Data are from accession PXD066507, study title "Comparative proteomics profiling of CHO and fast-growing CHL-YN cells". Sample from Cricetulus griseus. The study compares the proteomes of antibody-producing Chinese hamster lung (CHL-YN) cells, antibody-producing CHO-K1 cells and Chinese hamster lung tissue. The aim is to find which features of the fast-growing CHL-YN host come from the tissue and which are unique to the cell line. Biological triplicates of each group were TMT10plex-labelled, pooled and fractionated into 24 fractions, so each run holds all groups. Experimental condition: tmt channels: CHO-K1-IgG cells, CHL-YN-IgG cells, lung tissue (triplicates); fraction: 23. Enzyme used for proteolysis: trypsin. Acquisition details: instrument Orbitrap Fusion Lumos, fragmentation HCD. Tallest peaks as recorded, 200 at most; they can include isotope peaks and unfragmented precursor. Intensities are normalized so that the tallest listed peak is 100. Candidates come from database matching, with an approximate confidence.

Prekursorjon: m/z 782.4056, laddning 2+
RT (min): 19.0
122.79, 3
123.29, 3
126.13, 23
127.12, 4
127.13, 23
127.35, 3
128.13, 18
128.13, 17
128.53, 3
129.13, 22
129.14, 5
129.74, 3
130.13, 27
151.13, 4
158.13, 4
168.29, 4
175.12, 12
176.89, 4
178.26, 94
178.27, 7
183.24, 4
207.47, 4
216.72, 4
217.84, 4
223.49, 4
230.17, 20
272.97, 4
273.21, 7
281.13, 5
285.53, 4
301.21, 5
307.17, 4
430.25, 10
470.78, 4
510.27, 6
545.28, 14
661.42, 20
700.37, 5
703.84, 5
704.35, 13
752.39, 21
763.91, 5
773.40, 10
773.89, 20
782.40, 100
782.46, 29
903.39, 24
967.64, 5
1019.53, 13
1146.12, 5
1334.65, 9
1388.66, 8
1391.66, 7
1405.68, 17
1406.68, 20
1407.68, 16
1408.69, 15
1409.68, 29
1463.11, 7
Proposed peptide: (+229.16)-AEDENDK(+229.16)ER
Confidence: 0.95
Precursor error: +1.6 ppm; Matched intensity: 51%; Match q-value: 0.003; Source protein: Proteasome adapter and scaffold protein ECM29 (Ecpas, A0A9J7JAL6); Location: 1677-1685; Protein's organism: Cricetulus griseus; Observed mass: 1562.797 Da; Order not shown by the fragments: E4-D6, K7-E8
Marked peaks:
| m/z | ion |
|---|---|
| 175.12 | y1 |
| 661.42 | y3 |
| 1019.53 | y6 |
| 510.27 | y6^2+ |
| 301.21 | b1 |
| 430.25 | b2 |
| 545.28 | b3 |
| 903.39 | b6 |
| 273.21 | a1 |
| 773.40 | prec-18^2+ |
| 773.89 | prec-17^2+ |
| 782.40 | prec^2+ |
| 230.17 | cleaved tag |
| 126.13 | tag reporter |
| 127.12 | tag reporter |
| 127.13 | tag reporter |
| 128.13 | tag reporter |
| 128.13 | tag reporter |
| 129.13 | tag reporter |
| 129.14 | tag reporter |
| 130.13 | tag reporter |